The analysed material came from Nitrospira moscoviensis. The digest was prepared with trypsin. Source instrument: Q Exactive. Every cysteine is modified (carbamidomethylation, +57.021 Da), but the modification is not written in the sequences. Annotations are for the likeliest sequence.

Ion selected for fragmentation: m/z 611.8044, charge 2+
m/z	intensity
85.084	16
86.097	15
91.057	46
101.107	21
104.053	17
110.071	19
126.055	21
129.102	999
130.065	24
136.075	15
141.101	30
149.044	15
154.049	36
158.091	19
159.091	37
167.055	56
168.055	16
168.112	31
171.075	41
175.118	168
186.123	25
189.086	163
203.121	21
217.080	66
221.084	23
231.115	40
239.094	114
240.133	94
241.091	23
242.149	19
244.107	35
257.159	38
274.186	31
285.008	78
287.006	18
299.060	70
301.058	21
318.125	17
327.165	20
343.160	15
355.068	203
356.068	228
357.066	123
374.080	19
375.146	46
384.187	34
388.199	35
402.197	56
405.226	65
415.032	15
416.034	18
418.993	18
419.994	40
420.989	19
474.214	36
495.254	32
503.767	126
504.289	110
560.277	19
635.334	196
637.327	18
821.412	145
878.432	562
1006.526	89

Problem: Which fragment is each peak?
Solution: 175.118 y1 +R, 274.186 y2 +V, 405.226 y3 +M, 504.289 y4 +V, 635.334 y5 +M, 821.412 y6 +W, 878.432 y7 +G, 1006.526 y8 +K, 503.767 y8++, 217.080 b2 +SE, 402.197 b4 +KG, 158.091 y1-NH3, 257.159 y2-NH3, 388.199 y3-NH3, 495.254 y8-NH3++, 327.165 b3-H2O, 384.187 b4-H2O, 189.086 a2, 186.123 int KG, 203.121 int MV-CO, 231.115 int MV, 244.107 int GW, 318.125 int WM, 375.146 int GWM, 474.214 int GWMV, 101.107 immonium K, 104.053 immonium M, 159.091 immonium W

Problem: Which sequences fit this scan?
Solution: SEKGWMVMVR
Probability correct: 0.99
Also possible: none found

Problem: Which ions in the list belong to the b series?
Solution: b2 and b4.

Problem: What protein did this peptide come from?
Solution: Putative Nitrite oxidoreductase, alpha subunit (NITMOv2_4033, A0A0K2GIJ5), residues 791 to 800 (shared; other genes: 4).